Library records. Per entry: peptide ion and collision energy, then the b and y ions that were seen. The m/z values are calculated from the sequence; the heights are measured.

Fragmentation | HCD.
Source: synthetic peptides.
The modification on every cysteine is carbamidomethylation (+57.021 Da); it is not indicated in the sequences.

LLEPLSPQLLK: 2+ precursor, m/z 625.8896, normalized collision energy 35
147.113|134 y1
227.175|999 b2
260.197|68 y2
299.700|26 y5++
343.216|8 y6++
356.218|123 b3
373.281|76 y3
399.758|7 y7++
448.284|403 y8++
453.271|15 b4
501.340|18 y4
598.392|552 y5
653.387|9 b6
685.424|345 y6
798.508|133 y7
878.498|27 b8
895.561|790 y8
1024.604|165 y9
1137.688|18 y10

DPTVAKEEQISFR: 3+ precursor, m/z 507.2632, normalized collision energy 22
175.119|12 y1
213.087|171 b2
314.135|144 b3
322.187|22 y2
325.685|17 y5++
409.219|229 y3
413.203|70 b4
435.714|23 b8++
484.240|30 b5
499.743|96 b9++
518.775|102 y8++
522.303|191 y4
554.293|999 y9++
556.285|22 b10++
603.828|474 y10++
650.362|59 y5
654.351|752 y11++
702.878|16 y12++
870.420|12 b8
908.447|26 y7
998.479|48 b9

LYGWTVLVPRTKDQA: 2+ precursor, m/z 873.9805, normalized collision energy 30
218.114|23 y2
277.155|197 b2
334.176|215 b3
461.235|18 y4
520.255|73 b4
562.283|21 y5
563.833|31 y10++
614.356|84 y11++
621.303|54 b5
707.396|47 y12++
707.914|20 b12++
718.384|21 y6
720.372|95 b6
735.907|136 y13++
815.437|999 y7
817.438|84 y14++
829.457|134 b14++
833.456|63 b7
914.505|495 y8
932.524|67 b8
1027.589|648 y9
1126.658|320 y10
1227.706|526 y11
1413.785|26 y12
1470.806|149 y13

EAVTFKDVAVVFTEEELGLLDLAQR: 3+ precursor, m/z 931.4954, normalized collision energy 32
175.119|309 y1
201.087|128 b2
300.155|93 b3
303.178|180 y2
374.215|231 y3
401.203|67 b4
481.253|35 b9++
487.299|449 y4
530.787|107 b10++
548.271|30 b5
580.322|112 b11++
602.326|490 y5
715.410|399 y6
791.393|58 b7
828.494|264 y7
885.515|999 y8
890.462|96 b8
961.499|134 b9
998.599|269 y9
1060.567|304 b10
1127.642|129 y10
1159.636|230 b11
1256.684|104 y11
1306.704|55 b12

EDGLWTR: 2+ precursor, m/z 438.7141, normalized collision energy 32
175.119|209 y1
245.077|32 b2
276.167|417 y2
288.169|13 y4++
302.098|41 b3
415.182|2 b4
462.246|999 y3
575.330|58 y4
632.352|263 y5
747.378|63 y6

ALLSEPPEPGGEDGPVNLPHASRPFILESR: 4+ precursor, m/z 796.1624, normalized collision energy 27
175.119|4 y1
185.128|110 b2
262.151|52 y2
298.213|90 b3
385.245|41 b4
438.242|2 y11+++
470.593|30 y12+++
508.288|6 y13+++
509.296|2 y8++
514.287|69 b5
546.302|7 y14+++
552.812|6 y9++
588.330|7 y10++
611.340|10 b6
611.676|22 y16+++
630.683|26 y17+++
656.860|13 y11++
669.025|7 y18+++
705.386|155 y12++
708.393|2 b7
712.039|3 y19+++
731.047|6 y20+++
761.928|16 y13++
782.405|246 y22+++
818.950|45 y14++
825.419|8 y23+++
857.770|63 y24+++
861.483|6 y7
868.484|9 y15++
890.121|999 y25+++
917.010|23 y16++
933.135|2 y26+++
945.521|61 y17++
962.146|8 y27+++
999.840|4 y28+++
1003.034|17 y18++
1096.066|7 y20++
1124.577|8 y21++
1173.104|54 y22++
1237.625|3 y23++
1286.151|7 y24++
1349.622|4 b14

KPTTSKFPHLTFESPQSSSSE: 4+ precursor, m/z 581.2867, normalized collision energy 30
148.060|700 y1
226.155|99 b2
235.092|493 y2
322.124|60 y3
322.192|6 b6++
327.203|16 b3
395.727|10 b7++
409.157|17 y4
413.568|17 b11+++
428.250|10 b4
496.189|33 y5
505.605|57 b13+++
512.782|54 b9++
515.282|34 b5
534.616|155 b14+++
566.966|109 b15+++
569.324|95 b10++
609.653|37 b16+++
619.848|126 b11++
638.663|44 b17+++
643.377|26 b6
667.674|13 b18+++
693.382|175 b12++
721.300|77 y7
757.904|374 b13++
790.446|36 b7
801.420|999 b14++
849.946|50 b15++
913.975|112 b16++
957.491|27 b17++
1024.557|22 b9
1137.641|14 b10

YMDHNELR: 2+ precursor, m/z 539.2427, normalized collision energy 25
175.119|179 y1
288.203|484 y2
295.111|75 b2
334.677|389 y5++
392.191|773 y6++
410.138|135 b3
457.711|613 y7++
531.289|232 y4
547.197|131 b4
668.347|332 y5
783.374|999 y6
790.282|424 b6
903.367|66 b7
914.415|198 y7

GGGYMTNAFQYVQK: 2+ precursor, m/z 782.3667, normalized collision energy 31
115.050|34 b2
147.113|411 y1
172.072|144 b3
275.171|389 y2
335.135|399 b4
374.240|362 y3
466.175|158 b5
537.303|536 y4
567.223|83 b6
665.362|314 y5
752.303|86 b8
812.430|656 y6
883.467|405 y7
997.510|659 y8
1098.558|999 y9
1229.598|515 y10

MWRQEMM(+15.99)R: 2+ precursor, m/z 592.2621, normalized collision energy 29
175.119|968 y1
318.127|511 b2
453.195|251 y3
474.228|493 b3
710.296|237 y5
731.329|999 b5
862.370|501 b6
1009.405|415 b7

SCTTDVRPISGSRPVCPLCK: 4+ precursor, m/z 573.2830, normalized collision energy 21
147.113|7 y1
248.070|177 b2
349.118|27 b3
410.685|12 b7++
450.165|4 b4
473.233|4 b13+++
490.923|6 y13+++
515.753|4 b9++
517.280|4 y4
542.957|22 y14+++
559.269|9 b10++
565.192|51 b5
575.980|304 y15+++
614.322|64 y16+++
630.813|14 y11++
648.005|211 y17+++
681.687|999 y18+++
687.355|7 y12++
735.031|15 y19+++
735.881|22 y13++

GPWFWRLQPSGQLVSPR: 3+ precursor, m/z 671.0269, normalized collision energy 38
155.081|632 b2
175.119|363 y1
272.172|832 y2
341.161|283 b3
359.204|243 y3
458.272|362 y4
470.764|51 y9++
488.229|53 b4
536.280|36 b8++
571.356|219 y5
669.386|157 y12++
699.415|85 y6
756.436|309 y7
762.426|549 y13++
830.410|125 b6
835.960|792 y14++
843.468|298 y8
929.000|531 y15++
940.521|999 y9
943.494|107 b7
1068.580|110 y10
1071.552|175 b8
1181.664|138 y11

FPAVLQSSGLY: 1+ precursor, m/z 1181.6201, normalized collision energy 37
182.081|29 y1
245.128|589 b2
295.165|25 y2
316.166|999 b3
352.187|6 y3
415.234|428 b4
439.219|5 y4
528.318|108 b5
656.377|28 b6
743.409|7 b7
767.393|3 y7
887.462|4 b9